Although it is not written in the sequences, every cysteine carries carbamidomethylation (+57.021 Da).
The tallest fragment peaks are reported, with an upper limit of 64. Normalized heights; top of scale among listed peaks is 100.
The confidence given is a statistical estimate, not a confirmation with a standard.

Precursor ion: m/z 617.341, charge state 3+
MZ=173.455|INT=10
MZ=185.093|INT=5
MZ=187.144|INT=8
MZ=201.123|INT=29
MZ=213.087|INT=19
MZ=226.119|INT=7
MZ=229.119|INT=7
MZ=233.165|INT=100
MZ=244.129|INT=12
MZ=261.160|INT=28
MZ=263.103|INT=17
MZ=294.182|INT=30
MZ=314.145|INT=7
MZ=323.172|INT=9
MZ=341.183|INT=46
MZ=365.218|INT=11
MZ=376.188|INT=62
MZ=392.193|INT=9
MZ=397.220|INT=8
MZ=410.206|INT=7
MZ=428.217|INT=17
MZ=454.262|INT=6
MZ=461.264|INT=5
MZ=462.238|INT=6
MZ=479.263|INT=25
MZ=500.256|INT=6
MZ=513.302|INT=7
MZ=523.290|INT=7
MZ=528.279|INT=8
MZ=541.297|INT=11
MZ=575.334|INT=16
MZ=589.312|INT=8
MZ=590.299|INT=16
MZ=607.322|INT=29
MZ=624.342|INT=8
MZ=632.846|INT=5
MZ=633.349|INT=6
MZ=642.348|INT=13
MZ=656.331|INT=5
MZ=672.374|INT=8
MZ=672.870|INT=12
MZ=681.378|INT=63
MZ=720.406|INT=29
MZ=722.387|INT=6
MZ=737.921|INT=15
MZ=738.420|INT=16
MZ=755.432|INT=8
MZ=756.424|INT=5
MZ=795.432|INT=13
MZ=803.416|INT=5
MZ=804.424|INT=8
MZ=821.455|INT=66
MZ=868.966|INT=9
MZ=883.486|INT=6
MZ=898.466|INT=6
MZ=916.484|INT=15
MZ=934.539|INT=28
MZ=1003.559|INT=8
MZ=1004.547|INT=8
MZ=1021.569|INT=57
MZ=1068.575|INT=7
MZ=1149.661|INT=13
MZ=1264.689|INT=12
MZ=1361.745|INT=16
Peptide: LFDLPDKSITLQNAFK
Probability correct: 0.99
Modifications: none | Theoretical neutral mass: 1848.9985 Da | Bonds covered: 14 of 15 | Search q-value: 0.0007 | Protein's organism: Fusobacterium nucleatum
Labelled peaks: 185.093 [PD-CO internal]; 201.123 [SI internal]; 213.087 [PD internal]; 229.119 [DL internal]; 233.165 [a2]; 244.129 [DK internal]; 261.160 [b2]; 263.103 [FD internal]; 294.182 [y2]; 314.145 [QNA internal]; 341.183 [PDK internal]; 365.218 [y3]; 376.188 [b3]; 428.217 [PDKS internal]; 462.238 [y4-NH3]; 479.263 [y4]; 541.297 [PDKSI internal]; 575.334 [y10²⁺]; 590.299 [y5-NH3]; 607.322 [y5]; 624.342 [y11-NH3²⁺]; 632.846 [y11²⁺]; 633.349 [y11²⁺ iso1]; 642.348 [PDKSIT internal]; 672.374 [y12-H2O²⁺]; 672.870 [y12-NH3²⁺]; 681.378 [y12²⁺]; 720.406 [y6]; 737.921 [y13²⁺]; 738.420 [y13²⁺ iso1]; 795.432 [y14²⁺]; 804.424 [y7-NH3]; 821.455 [y7]; 868.966 [y15²⁺]; 898.466 [b8-H2O]; 916.484 [b8]; 934.539 [y8]; 1003.559 [y9-H2O]; 1004.547 [y9-NH3]; 1021.569 [y9]; 1149.661 [y10]; 1264.689 [y11]; 1361.745 [y12]

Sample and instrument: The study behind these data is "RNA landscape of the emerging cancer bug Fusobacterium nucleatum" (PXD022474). The origin of the sample is Fusobacterium nucleatum subsp. nucleatum ATCC 23726. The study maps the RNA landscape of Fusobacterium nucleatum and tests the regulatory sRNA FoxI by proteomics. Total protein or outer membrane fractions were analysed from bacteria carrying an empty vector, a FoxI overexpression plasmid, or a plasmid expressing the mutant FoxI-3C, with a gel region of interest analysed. Sample details: strain: ATCC 23726. Peptides were produced with trypsin as the protease. Mass spectrometer: Orbitrap Fusion. Fragmentation method: HCD.